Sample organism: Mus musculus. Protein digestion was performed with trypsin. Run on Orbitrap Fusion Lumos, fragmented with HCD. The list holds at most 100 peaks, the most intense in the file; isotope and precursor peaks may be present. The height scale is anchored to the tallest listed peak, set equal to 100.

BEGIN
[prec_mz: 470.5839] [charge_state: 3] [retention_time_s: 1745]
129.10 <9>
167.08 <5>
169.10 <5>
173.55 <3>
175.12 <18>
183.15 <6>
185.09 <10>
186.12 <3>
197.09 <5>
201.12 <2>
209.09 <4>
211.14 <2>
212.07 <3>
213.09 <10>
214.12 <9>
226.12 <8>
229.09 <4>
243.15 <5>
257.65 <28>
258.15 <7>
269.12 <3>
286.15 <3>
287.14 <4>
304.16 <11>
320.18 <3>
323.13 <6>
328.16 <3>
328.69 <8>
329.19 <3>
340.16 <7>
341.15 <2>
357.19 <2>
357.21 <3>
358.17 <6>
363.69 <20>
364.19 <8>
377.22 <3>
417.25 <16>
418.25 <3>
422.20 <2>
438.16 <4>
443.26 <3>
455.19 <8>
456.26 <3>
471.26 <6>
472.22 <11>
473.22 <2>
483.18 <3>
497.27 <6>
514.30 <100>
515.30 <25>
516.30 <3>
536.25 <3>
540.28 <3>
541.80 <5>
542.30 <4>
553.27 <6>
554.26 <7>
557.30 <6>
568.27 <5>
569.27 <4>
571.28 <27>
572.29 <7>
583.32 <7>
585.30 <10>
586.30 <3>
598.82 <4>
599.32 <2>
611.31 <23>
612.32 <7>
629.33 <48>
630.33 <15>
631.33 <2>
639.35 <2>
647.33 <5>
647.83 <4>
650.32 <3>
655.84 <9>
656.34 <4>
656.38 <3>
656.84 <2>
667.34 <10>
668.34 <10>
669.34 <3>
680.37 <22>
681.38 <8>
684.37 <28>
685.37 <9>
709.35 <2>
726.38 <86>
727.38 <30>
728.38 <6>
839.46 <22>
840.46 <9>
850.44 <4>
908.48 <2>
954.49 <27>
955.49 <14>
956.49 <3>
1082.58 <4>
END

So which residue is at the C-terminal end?
R, that is, arginine.

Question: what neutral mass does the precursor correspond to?
The expression (m/z − 1.00728) × 3 evaluates to 1408.730 Da.

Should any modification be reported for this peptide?
Yes. To be listed: formylation on S8.

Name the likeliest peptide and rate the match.
VNNKDLPS[Formyl]PIER (90%)

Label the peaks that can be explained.
- 175.12: y1
- 304.16: y2
- 417.25: y3
- 514.30: y4
- 257.65: y4++
- 629.33: y5
- 726.38: y6
- 363.69: y6++
- 839.46: y7
- 954.49: y8
- 1082.58: y9
- 541.80: y9++
- 598.82: y10++
- 655.84: y11++
- 214.12: b2
- 328.16: b3
- 456.26: b4
- 571.28: b5
- 286.15: b5++
- 684.37: b6
- 287.14: y2-NH3
- 497.27: y4-NH3
- 611.31: y5-H2O
- 709.35: y6-NH3
- 647.33: y11-NH3++
- 197.09: b2-NH3
- 553.27: b5-H2O
- 554.26: b5-NH3
- 667.34: b6-NH3
- 186.12: a2
- 656.38: a6
- 183.15: int(LP-CO)
- 185.09: int(PS[Formyl]-CO)
- 211.14: int(LP)
- 213.09: int(PS[Formyl])
- 229.09: int(NN)
- 243.15: int(NK)
- 357.19: int(NNK)
- 357.21: int(KDL)
- 358.17: int(NKD)
- 471.26: int(NKDL)
- 472.22: int(NNKD)
- 258.15: y4++ iso1
- 364.19: y6++ iso1
- 418.25: y3 iso1
- 473.22: int(NNKD) iso1
- 515.30: y4 iso1
- 516.30: y4 iso2
- 542.30: y9++ iso1
- 572.29: b5 iso1
- 599.32: y10++ iso1
- 612.32: y5-H2O iso1
- 630.33: y5 iso1
- 631.33: y5 iso2
- 647.83: y11-NH3++ iso1
- 656.34: y11++ iso1
- 656.84: y11++ iso2
- 685.37: b6 iso1
- 727.38: y6 iso1
- 728.38: y6 iso2
- 840.46: y7 iso1
- 955.49: y8 iso1
- 956.49: y8 iso2

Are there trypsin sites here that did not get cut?
1; cleavage was missed after K4.

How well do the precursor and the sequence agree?
Calculation gives m/z 470.5843, hence an error of -0.8 ppm.

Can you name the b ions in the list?
b2, b3, b4, b5 and b6.

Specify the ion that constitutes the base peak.
m/z 514.30 is y4: the last 4 residues (PIER), charge 1+.